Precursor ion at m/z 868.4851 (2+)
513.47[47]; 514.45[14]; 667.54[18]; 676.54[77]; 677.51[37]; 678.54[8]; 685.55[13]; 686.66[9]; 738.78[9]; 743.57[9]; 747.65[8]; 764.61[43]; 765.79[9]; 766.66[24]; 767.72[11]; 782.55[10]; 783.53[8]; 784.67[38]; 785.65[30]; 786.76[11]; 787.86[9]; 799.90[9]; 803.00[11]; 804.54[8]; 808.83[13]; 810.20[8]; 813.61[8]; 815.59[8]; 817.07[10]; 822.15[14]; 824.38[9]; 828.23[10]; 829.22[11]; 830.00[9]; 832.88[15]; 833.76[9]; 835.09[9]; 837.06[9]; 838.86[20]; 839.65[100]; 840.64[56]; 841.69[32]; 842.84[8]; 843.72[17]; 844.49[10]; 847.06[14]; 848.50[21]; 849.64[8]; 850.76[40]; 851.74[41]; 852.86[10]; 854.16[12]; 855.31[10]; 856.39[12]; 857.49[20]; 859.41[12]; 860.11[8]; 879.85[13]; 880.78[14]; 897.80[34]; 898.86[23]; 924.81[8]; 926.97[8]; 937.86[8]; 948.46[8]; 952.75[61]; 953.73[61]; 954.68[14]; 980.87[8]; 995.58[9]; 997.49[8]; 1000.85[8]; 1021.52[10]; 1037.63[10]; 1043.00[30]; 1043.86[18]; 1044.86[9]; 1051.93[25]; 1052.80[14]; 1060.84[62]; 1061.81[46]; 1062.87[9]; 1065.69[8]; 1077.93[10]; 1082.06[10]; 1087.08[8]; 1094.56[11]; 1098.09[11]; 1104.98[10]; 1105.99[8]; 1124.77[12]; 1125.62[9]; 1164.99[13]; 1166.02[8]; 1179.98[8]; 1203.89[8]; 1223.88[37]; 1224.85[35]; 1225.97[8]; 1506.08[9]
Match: SLEEILVLYYPLAGR - good
Chemical formula: C82H130N18O23
Theoretical neutral mass: 1734.9556 Da
Error: +0.0 ppm
Share of listed intensity explained: 44%
Protein match: BAHD family acyltransferase, clade V (BAHDe1-1, D8SDL1)
Protein positions: 86-100
Taxon: Selaginella moellendorffii
Stretches of unproven order: S1-I5, P11-R15
Marked peaks: y5+ at 513.47; y5+ isotope at 514.45; b6-H2O+ at 667.54; y6+ at 676.54; y6+ isotope at 677.51; b6+ at 685.55; b7-H2O+ at 766.66; b7-H2O+ isotope at 767.72; b7+ at 784.67; y7+ at 839.65; y7+ isotope at 840.64; b8+ at 897.80; b8+ isotope at 898.86; y8+ at 952.75; y9+ at 1051.93; y9+ isotope at 1052.80; b9+ at 1060.84; b9+ isotope at 1061.81; y10+ at 1164.99; y10+ isotope at 1166.02; b10+ at 1223.88; b10+ isotope at 1224.85

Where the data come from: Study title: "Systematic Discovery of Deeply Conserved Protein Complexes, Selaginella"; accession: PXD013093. Sample origin: Selaginella moellendorffii. The sample: run type: fraction series; material: green tissue; extract: native protein extract, size exclusion chromatography; fraction: SEC fraction 20. enzyme=trypsin. The data come from Orbitrap Fusion Lumos. The fragment scans are low resolution (about ±0.5 m/z).